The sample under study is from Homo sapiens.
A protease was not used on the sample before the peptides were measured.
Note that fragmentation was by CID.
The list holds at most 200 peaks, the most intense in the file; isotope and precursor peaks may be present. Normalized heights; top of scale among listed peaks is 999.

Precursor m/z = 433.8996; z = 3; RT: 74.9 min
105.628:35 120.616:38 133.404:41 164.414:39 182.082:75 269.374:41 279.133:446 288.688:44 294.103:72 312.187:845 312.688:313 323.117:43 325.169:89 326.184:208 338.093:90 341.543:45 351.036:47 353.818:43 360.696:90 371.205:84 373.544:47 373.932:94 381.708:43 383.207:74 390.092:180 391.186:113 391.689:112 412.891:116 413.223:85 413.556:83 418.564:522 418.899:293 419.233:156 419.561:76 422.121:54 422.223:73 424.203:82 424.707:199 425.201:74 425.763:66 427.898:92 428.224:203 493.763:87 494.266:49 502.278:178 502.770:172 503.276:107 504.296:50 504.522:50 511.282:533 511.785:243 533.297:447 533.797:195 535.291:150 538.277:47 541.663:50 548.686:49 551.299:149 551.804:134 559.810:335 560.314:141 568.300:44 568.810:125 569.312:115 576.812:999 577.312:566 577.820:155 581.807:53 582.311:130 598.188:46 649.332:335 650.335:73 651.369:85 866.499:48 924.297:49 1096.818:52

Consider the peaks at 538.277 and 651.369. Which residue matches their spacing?
The spacing comes out at 113.092. That corresponds to leucine or isoleucine (L/I), residue mass 113.084.

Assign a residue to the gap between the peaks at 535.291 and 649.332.
Here the gap is 114.041, a match for asparagine (N) with its residue mass of 114.043.

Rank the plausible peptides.
FSRFLNKQPY
Confidence in the match: very high, 99%

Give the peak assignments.
182.082 -> y1; 279.133 -> y2; 535.291 -> y4; 649.332 -> y5; 325.169 -> y5^2+; 381.708 -> y6^2+; 533.297 -> y8^2+; 576.812 -> y9^2+; 538.277 -> b4; 651.369 -> b5; 326.184 -> b5^2+; 383.207 -> b6^2+; 511.282 -> b8^2+; 559.810 -> b9^2+; 568.300 -> y9-NH3^2+; 502.278 -> b8-H2O^2+; 502.770 -> b8-NH3^2+; 551.299 -> b9-NH3^2+; 427.898 -> p-H2O^3+; 428.224 -> p-NH3^3+; 371.205 -> internal NKQ; 504.296 -> internal SRFL; 503.276 -> b8-NH3^2+ 13C; 511.785 -> b8^2+ 13C; 533.797 -> y8^2+ 13C; 551.804 -> b9-NH3^2+ 13C; 560.314 -> b9^2+ 13C; 577.312 -> y9^2+ 13C; 577.820 -> y9^2+ 13C2; 650.335 -> y5 13C

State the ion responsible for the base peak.
At m/z 576.812: y9^2+, corresponding to the last 9 residues (SRFLNKQPY), charge 2+.

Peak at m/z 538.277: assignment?
Peak m/z 538.277 -> b4: the first 4 residues (FSRF), charge 1+.